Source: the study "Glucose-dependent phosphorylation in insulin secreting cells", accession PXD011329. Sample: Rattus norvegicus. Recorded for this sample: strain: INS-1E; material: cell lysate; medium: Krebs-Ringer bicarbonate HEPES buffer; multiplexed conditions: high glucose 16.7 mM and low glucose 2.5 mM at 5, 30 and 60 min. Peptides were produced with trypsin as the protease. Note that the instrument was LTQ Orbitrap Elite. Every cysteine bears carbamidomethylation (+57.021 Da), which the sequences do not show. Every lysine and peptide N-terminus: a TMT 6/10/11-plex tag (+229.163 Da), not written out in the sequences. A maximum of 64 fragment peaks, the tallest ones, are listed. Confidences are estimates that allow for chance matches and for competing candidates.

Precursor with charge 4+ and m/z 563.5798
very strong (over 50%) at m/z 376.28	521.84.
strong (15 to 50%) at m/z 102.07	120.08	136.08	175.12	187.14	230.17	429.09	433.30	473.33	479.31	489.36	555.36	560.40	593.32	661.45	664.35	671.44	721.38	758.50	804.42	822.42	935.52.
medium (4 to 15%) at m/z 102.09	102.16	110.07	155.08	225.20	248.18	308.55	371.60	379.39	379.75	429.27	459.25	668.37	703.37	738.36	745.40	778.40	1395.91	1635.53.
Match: YEAAGTLVTLSSAPTAIK - secure, 99%
Molecular formula: C96[13C]8H173N21[15N]2O31
Calculated monoisotopic mass: 2250.2877 Da
Cleavages seen: 10 of 17
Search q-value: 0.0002
Protein match: Coatomer subunit beta (Copb1, P23514)
Location: 262-279
Species: Rattus norvegicus
Fragment matches: 376.28 -> y1, 489.36 -> y2, 560.40 -> y3, 661.45 -> y4, 758.50 -> y5, 379.75 -> y5(2+), 593.32 -> b3, 664.35 -> b4, 721.38 -> b5, 822.42 -> b6, 935.52 -> b7, 703.37 -> b5-H2O, 804.42 -> b6-H2O, 136.08 -> immonium Y, 230.17 -> whole tag